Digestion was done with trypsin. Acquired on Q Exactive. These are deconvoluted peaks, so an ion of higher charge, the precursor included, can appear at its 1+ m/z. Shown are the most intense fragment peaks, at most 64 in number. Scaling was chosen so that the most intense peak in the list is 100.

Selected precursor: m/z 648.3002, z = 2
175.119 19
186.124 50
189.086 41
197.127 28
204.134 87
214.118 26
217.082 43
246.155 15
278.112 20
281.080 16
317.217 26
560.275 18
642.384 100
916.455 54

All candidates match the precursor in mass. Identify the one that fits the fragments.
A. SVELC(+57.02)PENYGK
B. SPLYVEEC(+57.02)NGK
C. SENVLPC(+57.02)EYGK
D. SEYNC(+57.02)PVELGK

Option: D; peptide: SEYNC(+57.02)PVELGK.

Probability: 0.99
Labelled peaks: y2+ (204.134); y3+ (317.217); y6+ (642.384); y8+ (916.455); b2+ (217.082); y2-H2O+ (186.124); a2+ (189.086); internal PV (197.127); internal YN (278.112)